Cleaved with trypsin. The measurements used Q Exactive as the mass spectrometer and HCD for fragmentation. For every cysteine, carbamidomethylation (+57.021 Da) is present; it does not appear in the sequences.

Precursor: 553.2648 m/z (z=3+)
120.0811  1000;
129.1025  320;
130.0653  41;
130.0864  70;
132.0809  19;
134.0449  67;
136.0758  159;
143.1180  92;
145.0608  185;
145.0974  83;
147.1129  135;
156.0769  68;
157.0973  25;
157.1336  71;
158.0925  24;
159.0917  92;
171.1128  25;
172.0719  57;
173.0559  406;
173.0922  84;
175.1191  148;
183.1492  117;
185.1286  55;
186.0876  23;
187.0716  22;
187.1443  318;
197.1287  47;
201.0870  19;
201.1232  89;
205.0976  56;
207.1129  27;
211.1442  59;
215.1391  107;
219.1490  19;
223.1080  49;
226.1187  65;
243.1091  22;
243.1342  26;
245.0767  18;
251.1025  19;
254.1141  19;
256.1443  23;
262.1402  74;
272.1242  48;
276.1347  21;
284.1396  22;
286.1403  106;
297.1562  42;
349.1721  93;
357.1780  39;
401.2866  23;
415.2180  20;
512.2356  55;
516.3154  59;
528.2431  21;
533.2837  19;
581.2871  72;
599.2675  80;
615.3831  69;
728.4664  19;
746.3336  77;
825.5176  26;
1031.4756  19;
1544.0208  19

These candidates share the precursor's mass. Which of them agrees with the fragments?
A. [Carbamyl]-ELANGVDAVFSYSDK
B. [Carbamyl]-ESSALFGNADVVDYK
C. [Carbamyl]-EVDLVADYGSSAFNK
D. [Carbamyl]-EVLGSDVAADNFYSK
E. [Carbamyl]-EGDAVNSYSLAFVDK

Candidate A. Matched b and y fragment ions: 11 for A, 2 for B, 3 for C, 3 for D and 3 for E.

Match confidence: 90%
Labelled peaks: immonium F 120.0811, y1-H2O 129.1025, y1-NH3 130.0864, immonium Y 136.0758, int(AV-CO) 143.1180, a1 145.0608, y1 147.1129, int(GV) 157.0973, int(LA-CO) 157.1336, int(AN-CO) 158.0925, int(AV) 171.1128, int(NG) 172.0719, b1 173.0559, int(LA) 185.1286, int(AN) 186.0876, int(DA) 187.0716, int(SY-CO) 223.1080, int(ANG) 243.1091, int(SY) 251.1025, y2 262.1402, int(GVD) 272.1242, b2 286.1403, y3 349.1721, b3 357.1780, y4 512.2356, b5 528.2431, y5 599.2675, y6 746.3336, y9 1031.4756